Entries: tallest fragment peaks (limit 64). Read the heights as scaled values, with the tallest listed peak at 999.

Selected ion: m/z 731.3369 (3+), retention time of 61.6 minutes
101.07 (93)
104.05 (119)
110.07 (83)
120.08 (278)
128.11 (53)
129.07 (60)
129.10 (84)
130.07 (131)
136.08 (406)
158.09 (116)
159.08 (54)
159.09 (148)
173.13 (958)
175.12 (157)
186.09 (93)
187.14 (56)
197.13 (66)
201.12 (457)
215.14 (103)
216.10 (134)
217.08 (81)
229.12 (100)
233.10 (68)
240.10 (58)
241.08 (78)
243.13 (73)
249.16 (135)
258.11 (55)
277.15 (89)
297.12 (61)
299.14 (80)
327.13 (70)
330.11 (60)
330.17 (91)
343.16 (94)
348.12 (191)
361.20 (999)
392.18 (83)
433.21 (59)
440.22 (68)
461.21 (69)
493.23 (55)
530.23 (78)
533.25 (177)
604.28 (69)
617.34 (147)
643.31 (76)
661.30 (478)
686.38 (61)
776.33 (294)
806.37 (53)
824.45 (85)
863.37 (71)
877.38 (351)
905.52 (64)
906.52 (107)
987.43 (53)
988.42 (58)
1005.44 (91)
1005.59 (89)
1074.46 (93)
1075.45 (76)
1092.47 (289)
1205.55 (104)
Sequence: SIMTDLYYLSQTDGAGDWR
Probability: 0.99
Close rivals: none close
Modified residues: none
Molecular formula: C96H142N24O33S
Theoretical neutral mass: 2190.9892 Da
Precursor error: -0.1 ppm
Share of listed intensity explained: 78%
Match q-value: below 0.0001
Protein's organism: Homo sapiens
Neutral mass: 2190.989 Da
Fragment assignments: 101.07 [imm Q] | 104.05 [imm M] | 129.07 [int GA] | 136.08 [imm Y] | 158.09 [y1-NH3] | 159.09 [imm W] | 173.13 [a2] | 175.12 [y1] | 186.09 [int GAG] | 201.12 [b2] | 216.10 [int SQ] | 217.08 [int TD] | 229.12 [int DL] | 233.10 [int MT] | 249.16 [int LY-CO] | 277.15 [int LY] | 299.14 [int YY-CO] | 327.13 [int YY] | 330.11 [int MTD-H2O] | 330.17 [int TDL] | 348.12 [int MTD] | 361.20 [y2] | 392.18 [int DLY] | 433.21 [b4] | 440.22 [int LYY] | 461.21 [int IMTD] | 493.23 [int TDLY] | 530.23 [b5-H2O] | 533.25 [y4] | 604.28 [y5] | 643.31 [b6-H2O] | 661.30 [y6] | 776.33 [y7] | 806.37 [b7-H2O] | 877.38 [y8] | 1005.44 [y9] | 1074.46 [y10-H2O] | 1075.45 [y10-NH3] | 1092.47 [y10] | 1205.55 [y11]

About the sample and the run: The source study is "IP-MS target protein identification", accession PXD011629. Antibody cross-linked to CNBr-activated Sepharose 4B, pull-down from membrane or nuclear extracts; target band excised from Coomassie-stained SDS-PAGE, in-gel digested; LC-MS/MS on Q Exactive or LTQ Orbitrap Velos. The sample: material: SDS-PAGE gel band of immunoprecipitate; treatment: immunoprecipitation with monoclonal antibody; extract: antibody pull-down, in-gel digest. Peptides were produced with trypsin as the protease. Fragment ions were generated by HCD.